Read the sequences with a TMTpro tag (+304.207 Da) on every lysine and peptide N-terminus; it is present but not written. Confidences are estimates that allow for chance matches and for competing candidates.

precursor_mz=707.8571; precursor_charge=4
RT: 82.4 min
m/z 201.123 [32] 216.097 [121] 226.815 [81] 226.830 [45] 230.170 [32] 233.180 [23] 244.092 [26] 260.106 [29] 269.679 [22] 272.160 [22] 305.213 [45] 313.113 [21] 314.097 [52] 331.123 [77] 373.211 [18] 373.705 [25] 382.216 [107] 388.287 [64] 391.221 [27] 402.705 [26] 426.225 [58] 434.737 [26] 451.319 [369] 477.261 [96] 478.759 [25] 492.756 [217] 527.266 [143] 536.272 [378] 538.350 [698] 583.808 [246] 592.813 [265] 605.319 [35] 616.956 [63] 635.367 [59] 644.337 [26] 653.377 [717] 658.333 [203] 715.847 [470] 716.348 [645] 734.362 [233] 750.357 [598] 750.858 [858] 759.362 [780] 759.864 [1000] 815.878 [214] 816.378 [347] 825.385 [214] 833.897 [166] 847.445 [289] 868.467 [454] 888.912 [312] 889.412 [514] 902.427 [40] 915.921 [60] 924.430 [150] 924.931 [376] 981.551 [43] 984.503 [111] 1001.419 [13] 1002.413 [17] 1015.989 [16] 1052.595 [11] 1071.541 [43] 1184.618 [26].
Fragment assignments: 451.319 -> y1 +K; 538.350 -> y2 +S; 269.679 -> y2 2+; 653.377 -> y3 +D; 391.221 -> y4 2+ +Q; 868.467 -> y5 +S; 434.737 -> y5 2+; 981.551 -> y6 +I; 1052.595 -> y7 +A; 477.261 -> b2 +GD; 605.319 -> b3 +Q; 734.362 -> b4 +E; 847.445 -> b5 +I; 984.503 -> b6 +H; 492.756 -> b6 2+; 1071.541 -> b7 +S; 536.272 -> b7 2+; 1184.618 -> b8 +L; 592.813 -> b8 2+; 658.333 -> b9 2+ +M; 715.847 -> b10 2+ +D; 759.362 -> b11 2+ +S; 888.912 -> b13 2+ +MQ; 924.430 -> b14 2+ +A; 635.367 -> y3-H2O; 382.216 -> y4-H2O 2+; 426.225 -> y5-NH3 2+; 716.348 -> b4-H2O; 527.266 -> b7-H2O 2+; 583.808 -> b8-H2O 2+; 750.357 -> b11-H2O 2+; 815.878 -> b12-H2O 2+; 915.921 -> b14-NH3 2+; 201.123 -> internal SL; 216.097 -> internal SQ; 244.092 -> internal DQ; 260.106 -> internal MQ; 272.160 -> internal AIS; 313.113 -> internal SQD-H2O; 331.123 -> internal SQD; 305.213 -> cleaved tag; 750.858 -> b11-H2O 2+ M+1; 759.864 -> b11 2+ M+1; 816.378 -> b12-H2O 2+ M+1; 889.412 -> b13 2+ M+1
Leading candidate: GDQEIHSLMDSMQAISQDSK
Estimated confidence: 0.99
Explained intensity: 89%
Backbone bonds with an ion: 17 of 19
Protein's organism: Bdellovibrio bacteriovorus
Order not fixed by the main ion series: G1-D2, M12-Q13

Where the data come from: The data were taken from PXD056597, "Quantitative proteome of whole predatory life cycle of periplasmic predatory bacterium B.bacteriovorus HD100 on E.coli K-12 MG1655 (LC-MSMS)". Source organism: Bdellovibrio bacteriovorus HD100. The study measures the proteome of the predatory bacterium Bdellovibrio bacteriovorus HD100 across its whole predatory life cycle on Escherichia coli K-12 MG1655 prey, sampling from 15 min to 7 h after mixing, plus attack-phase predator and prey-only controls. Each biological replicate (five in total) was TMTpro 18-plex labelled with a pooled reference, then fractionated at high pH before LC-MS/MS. Experimental condition: strain: HD100 and K-12 MG1655; material: cell pellet; genotype: wild type; medium: Ca/HEPES buffer. Digestion of the proteins employed trypsin. The mass spectrometer used for acquisition was Orbitrap Fusion Lumos.